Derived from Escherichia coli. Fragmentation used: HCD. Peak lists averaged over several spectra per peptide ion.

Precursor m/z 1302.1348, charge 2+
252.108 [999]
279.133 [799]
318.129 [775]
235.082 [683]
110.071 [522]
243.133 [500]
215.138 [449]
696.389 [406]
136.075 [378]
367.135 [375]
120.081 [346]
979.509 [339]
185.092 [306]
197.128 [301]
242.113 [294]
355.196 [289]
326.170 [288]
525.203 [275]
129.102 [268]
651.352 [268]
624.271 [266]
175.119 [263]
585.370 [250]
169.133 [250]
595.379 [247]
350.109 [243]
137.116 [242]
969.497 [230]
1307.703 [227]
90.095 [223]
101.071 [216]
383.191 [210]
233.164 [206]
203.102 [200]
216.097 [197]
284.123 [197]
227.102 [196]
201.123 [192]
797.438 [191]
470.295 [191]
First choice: NHDTGVSPVF(deam)AGGVEYAITPEIATR(cit)
How sure: 0.45
Other possibilities: N(deam)HDTGVSPVF(deam)AGGVEYAITPEIATR (0.15); anything else (0.40)
The site of the modification is ambiguous.
Marked peaks for the first candidate: b2 at 252.11; b2-NH3 at 235.08; imm H at 110.07; imm Y at 136.08; b3 at 367.14; imm F at 120.08; b5 at 525.20; b6 at 624.27; b3-NH3 at 350.11